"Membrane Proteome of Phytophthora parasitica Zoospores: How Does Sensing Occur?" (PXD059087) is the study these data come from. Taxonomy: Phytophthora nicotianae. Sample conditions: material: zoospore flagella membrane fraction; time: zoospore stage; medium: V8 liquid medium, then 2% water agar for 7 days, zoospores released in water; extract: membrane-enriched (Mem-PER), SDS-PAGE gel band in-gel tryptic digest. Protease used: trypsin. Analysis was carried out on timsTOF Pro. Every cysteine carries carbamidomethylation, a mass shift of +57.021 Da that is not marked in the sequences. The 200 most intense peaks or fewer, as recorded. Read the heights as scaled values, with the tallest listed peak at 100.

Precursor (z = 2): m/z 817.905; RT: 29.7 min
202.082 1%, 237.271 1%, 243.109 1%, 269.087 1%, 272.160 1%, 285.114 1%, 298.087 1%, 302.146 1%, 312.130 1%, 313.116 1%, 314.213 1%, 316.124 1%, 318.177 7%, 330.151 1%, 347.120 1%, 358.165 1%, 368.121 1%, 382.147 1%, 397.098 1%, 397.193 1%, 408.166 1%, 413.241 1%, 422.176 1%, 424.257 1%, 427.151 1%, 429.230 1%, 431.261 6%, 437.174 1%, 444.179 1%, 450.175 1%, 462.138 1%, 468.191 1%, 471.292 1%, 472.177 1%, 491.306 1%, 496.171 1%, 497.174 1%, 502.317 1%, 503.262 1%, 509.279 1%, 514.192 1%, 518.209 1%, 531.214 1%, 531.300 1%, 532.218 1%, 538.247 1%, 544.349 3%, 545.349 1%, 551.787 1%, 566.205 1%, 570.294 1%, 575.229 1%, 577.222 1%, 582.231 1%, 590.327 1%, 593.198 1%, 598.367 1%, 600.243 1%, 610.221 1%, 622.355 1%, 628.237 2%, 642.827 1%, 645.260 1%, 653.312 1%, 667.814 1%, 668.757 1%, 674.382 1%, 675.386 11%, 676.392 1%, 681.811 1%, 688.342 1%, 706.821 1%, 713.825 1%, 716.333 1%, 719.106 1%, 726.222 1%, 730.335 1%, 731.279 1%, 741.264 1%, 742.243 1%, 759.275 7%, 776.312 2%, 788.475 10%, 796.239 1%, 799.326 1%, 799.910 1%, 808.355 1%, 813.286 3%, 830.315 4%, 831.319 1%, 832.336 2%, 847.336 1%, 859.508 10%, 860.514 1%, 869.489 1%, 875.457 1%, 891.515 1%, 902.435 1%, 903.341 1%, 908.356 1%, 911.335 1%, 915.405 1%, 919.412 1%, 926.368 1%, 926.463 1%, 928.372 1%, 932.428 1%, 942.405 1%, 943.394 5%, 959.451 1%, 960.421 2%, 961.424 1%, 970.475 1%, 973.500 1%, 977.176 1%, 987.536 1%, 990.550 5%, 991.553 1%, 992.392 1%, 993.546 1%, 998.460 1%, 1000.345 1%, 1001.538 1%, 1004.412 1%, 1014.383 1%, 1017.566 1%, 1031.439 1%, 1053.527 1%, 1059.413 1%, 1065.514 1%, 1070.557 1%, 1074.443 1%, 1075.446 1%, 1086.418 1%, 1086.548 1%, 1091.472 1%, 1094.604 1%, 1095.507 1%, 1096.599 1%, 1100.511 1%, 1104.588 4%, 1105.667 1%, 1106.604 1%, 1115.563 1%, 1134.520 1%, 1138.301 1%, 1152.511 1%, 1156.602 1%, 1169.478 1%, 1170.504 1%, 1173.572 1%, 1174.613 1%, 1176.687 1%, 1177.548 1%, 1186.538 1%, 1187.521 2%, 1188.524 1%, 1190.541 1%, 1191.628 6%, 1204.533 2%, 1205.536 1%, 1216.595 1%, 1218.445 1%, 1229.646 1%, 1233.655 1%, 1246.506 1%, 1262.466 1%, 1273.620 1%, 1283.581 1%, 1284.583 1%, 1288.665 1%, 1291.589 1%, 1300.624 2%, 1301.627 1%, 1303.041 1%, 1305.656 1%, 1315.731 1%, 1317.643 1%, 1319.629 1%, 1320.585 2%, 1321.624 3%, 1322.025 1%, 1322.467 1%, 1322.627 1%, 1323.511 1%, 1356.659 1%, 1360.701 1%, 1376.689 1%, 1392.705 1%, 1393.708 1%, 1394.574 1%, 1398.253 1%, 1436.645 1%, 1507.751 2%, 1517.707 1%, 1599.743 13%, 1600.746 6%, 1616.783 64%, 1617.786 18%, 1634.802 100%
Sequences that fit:
#1 QNSNSNMAIMLIGNK (confidence 0.99)
Mods: none; Calculated mass: 1633.7916 Da; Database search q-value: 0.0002
Peak annotations: 243.109 b2, 302.146 a3, 312.130 b3-H2O, 313.116 b3-NH3, 316.124 internal NSN, 318.177 y3, 427.151 b4-NH3, 431.261 y4, 444.179 b4, 514.192 b5-NH3, 531.214 b5, 544.349 y5, 545.349 y5 M+1, 628.237 b6-NH3, 645.260 b6, 675.386 y6, 676.392 y6 M+1, 688.342 y13-NH3 2+, 759.275 b7-NH3, 776.312 b7, 788.475 y7, 830.315 b8-NH3, 831.319 b8-NH3 M+1, 847.336 b8, 859.508 y8, 860.514 y8 M+1, 932.428 a9, 942.405 b9-H2O, 943.394 b9-NH3, 960.421 b9, 961.424 b9 M+1, 990.550 y9, 991.553 y9 M+1, 1074.443 b10-NH3, 1075.446 b10-NH3 M+1, 1091.472 b10, 1104.588 y10, 1174.613 y11-NH3, 1186.538 b11-H2O, 1187.521 b11-NH3, 1188.524 b11-NH3 M+1, 1191.628 y11, 1204.533 b11, 1205.536 b11 M+1, 1288.665 y12-NH3, 1300.624 b12-NH3, 1301.627 b12-NH3 M+1, 1305.656 y12, 1317.643 b12, 1356.659 b13-H2O, 1392.705 y13, 1393.708 y13 M+1, 1634.802 precursor